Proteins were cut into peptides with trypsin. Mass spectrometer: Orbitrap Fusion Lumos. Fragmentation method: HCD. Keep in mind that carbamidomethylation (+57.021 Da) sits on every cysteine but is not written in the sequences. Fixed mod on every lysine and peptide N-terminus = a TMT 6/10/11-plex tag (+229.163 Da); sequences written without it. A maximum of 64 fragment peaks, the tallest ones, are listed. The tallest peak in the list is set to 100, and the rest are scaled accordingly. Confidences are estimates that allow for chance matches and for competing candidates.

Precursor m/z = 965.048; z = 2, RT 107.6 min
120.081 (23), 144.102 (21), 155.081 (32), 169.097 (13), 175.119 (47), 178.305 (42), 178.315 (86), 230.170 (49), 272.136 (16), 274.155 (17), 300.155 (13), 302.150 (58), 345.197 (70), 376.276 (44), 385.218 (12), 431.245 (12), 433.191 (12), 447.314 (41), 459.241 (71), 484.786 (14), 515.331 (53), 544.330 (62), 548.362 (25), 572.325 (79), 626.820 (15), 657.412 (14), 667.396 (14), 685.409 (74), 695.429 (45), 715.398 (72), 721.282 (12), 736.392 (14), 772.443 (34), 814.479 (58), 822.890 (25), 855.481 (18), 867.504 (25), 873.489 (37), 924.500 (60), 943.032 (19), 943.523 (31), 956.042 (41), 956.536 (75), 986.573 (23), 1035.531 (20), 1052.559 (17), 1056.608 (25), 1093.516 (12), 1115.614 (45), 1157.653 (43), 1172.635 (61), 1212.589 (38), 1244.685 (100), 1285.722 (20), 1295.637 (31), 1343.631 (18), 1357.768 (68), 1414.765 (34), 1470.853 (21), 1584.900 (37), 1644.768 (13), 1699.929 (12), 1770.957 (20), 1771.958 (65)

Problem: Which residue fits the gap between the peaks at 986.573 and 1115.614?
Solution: Here the gap is 129.041, a match for glutamate (E) with its residue mass of 129.043.

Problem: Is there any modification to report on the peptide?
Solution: No, none.

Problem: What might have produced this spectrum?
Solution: DNLLSTLEGIEILNR, 0.99

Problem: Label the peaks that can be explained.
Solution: 175.119 y1; 230.170 cleaved tag; 272.136 y2-NH3; 300.155 int(LEG); 345.197 b1; 385.218 y3-NH3; 431.245 a2; 459.241 b2; 515.331 y4; 544.330 a3; 572.325 b3; 657.412 a4; 667.396 b4-H2O; 685.409 b4; 772.443 b5; 814.479 y7; 855.481 b6-H2O; 873.489 b6; 943.523 y8; 956.042 precursor-H2O++; 956.536 precursor-NH3++; 986.573 b7; 1056.608 y9; 1115.614 b8; 1157.653 y10; 1172.635 b9; 1244.685 y11; 1285.722 b10; 1357.768 y12; 1414.765 b11; 1470.853 y13; 1584.900 y14

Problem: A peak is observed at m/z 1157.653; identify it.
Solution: That's y10 at m/z 1157.653, in other words the last 10 residues (TLEGIEILNR), charge 1+.

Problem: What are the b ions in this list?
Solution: b1, b2, b3, b4, b5, b6, b7, b8, b9, b10 and b11.

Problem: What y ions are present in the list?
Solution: y1, y4, y7, y8, y9, y10, y11, y12, y13 and y14.